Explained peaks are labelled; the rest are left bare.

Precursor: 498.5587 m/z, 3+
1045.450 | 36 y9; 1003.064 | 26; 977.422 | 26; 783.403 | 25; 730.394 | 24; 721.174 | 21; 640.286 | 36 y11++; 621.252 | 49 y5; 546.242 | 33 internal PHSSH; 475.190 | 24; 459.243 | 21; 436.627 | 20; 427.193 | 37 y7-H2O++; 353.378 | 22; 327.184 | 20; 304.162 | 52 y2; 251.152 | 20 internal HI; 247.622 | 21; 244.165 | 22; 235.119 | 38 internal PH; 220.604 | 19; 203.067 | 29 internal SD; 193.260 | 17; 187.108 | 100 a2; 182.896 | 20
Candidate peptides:
1. DVPHSSHISDDER 90%
PTMs: none | Bond coverage: 4 of 12 | Organism: Saccharomyces cerevisiae | Neutral mass: 1492.654 Da

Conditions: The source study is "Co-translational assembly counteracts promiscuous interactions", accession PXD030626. The sample originates from Saccharomyces cerevisiae. Sample details: material: affinity pull-down eluate. The proteins were cleaved with trypsin. Instrument = Orbitrap Fusion Lumos. The software merged each recognised isotope cluster into one peak at charge 1.